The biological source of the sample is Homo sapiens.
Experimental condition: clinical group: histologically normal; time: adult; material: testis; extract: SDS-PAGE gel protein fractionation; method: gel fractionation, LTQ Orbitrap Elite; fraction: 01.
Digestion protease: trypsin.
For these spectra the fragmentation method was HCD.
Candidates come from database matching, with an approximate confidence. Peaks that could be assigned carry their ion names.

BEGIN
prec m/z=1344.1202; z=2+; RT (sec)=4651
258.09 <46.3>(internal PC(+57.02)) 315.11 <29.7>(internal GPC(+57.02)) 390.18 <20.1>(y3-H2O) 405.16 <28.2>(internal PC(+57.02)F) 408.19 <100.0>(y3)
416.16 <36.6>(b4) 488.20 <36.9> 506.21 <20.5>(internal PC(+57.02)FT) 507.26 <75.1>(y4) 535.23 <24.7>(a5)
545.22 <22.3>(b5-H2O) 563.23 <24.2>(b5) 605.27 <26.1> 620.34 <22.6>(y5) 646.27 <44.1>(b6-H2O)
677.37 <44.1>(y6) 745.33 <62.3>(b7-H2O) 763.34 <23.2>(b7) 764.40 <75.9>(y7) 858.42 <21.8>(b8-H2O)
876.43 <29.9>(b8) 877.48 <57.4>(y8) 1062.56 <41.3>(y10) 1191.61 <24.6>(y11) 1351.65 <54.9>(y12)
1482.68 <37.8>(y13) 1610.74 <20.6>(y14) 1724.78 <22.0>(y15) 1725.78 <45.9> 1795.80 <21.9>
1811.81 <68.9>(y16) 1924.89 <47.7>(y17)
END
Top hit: TGPC(+57.02)FTVISNQMC(+57.02)Q(+0.98)GQLSGIVC(+57.02)TK
Assignment confidence: 98%
Chemical formula: C111H183N31O38S4 | Precursor error: +1.3 ppm | Bond coverage: 16 of 23 | Protein's organism: Homo sapiens | Measured neutral mass: 2686.226 Da